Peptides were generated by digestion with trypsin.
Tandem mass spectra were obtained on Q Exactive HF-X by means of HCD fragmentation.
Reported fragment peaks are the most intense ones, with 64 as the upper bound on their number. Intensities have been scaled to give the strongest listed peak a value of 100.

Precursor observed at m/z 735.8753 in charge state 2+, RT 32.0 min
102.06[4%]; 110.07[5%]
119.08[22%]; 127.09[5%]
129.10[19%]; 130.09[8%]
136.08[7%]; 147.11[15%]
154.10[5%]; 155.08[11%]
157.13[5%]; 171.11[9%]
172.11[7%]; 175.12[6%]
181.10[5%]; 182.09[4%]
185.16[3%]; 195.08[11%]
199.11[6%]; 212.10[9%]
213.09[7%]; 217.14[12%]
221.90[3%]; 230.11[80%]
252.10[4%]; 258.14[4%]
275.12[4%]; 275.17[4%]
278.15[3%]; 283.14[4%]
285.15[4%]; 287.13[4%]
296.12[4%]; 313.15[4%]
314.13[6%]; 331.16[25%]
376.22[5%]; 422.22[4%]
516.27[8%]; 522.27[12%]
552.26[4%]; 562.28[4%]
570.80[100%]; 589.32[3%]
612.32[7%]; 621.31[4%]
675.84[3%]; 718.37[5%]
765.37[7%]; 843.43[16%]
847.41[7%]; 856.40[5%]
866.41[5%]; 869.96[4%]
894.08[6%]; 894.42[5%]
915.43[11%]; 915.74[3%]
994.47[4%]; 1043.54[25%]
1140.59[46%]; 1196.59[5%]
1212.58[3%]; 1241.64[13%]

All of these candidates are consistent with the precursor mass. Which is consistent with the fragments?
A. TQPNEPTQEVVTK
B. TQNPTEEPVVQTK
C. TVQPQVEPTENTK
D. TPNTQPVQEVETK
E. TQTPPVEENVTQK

E, that is, TQTPPVEENVTQK.

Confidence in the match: 99%
Labelled peaks: y1 = 147.11 | y2 = 275.17 | y3 = 376.22 | y5 = 589.32 | y6 = 718.37 | y7 = 847.41 | y9 = 1043.54 | y9 2+ = 522.27 | y10 = 1140.59 | y10 2+ = 570.80 | y11 = 1241.64 | b2 = 230.11 | b3 = 331.16 | b11 = 1196.59 | y1-H2O = 129.10 | y1-NH3 = 130.09 | y2-NH3 = 258.14 | y10-NH3 2+ = 562.28 | y11-H2O 2+ = 612.32 | b2-H2O = 212.10 | b2-NH3 = 213.09 | b3-H2O = 313.15 | b3-NH3 = 314.13 | int(TP-CO) = 171.11 | int(TP-H2O) = 181.10 | int(TP) = 199.11 | imm(E) = 102.06